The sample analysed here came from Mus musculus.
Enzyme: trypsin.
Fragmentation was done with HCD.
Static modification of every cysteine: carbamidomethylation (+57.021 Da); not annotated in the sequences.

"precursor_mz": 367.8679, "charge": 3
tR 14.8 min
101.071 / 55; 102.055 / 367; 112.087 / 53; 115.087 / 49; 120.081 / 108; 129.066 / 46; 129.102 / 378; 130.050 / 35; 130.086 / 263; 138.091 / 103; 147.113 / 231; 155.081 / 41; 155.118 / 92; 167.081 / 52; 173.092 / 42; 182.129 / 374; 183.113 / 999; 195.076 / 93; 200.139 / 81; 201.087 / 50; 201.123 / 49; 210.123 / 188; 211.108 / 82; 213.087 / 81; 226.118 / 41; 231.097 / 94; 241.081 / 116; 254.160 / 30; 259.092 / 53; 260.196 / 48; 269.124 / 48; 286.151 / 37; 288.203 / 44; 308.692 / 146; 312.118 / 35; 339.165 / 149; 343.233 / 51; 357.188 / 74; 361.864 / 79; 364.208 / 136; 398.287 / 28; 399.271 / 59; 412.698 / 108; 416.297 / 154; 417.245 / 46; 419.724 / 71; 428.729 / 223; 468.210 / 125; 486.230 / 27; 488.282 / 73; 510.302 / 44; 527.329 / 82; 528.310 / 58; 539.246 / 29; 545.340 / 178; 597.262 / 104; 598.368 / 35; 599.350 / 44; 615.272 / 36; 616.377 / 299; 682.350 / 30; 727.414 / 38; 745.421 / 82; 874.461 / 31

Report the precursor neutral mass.
1100.582 Da, where the mass equals 3 times (m/z − 1.00728).

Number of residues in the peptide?
Peptide length = 9 residues.

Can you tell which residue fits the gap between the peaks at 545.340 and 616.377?
A difference of 71.037 is observed; it matches alanine (A), residue mass 71.037.

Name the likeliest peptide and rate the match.
QVEEAERLK 0.99

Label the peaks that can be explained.
| m/z | ion |
|---|---|
| 101.071 | a1 |
| 102.055 | Imm-E |
| 112.087 | Imm-R-NH3 |
| 129.102 | y1-H2O |
| 130.086 | y1-NH3 |
| 147.113 | y1 |
| 173.092 | internal EA-CO |
| 200.139 | a2 |
| 201.087 | internal EA |
| 210.123 | b2-H2O |
| 211.108 | b2-NH3 |
| 231.097 | internal EE-CO |
| 241.081 | internal EE-H2O |
| 259.092 | internal EE |
| 260.196 | y2 |
| 286.151 | internal ER |
| 308.692 | y5^2+ |
| 339.165 | b3-H2O |
| 357.188 | internal AER |
| 361.864 | precursor-H2O^3+ |
| 364.208 | y6-H2O^2+ |
| 398.287 | y3-H2O |
| 399.271 | y3-NH3 |
| 412.698 | b7-H2O^2+ |
| 416.297 | y3 |
| 428.729 | y7-H2O^2+ |
| 468.210 | b4-H2O |
| 486.230 | internal EAER |
| 527.329 | y4-H2O |
| 528.310 | y4-NH3 |
| 539.246 | b5-H2O |
| 545.340 | y4 |
| 598.368 | y5-H2O |
| 599.350 | y5-NH3 |
| 616.377 | y5 |
| 727.414 | y6-H2O |
| 745.421 | y6 |
| 874.461 | y7 |

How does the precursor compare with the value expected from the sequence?
The computed m/z is 367.8681; the error is therefore -0.6 ppm.

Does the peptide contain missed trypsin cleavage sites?
The count is 1, after R7.

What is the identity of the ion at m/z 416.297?
The signal at m/z 416.297 is annotated y3: the last 3 residues (RLK), charge 1+.

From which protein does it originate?
Plectin (Plec, Q9QXS1), residues 2255 to 2263.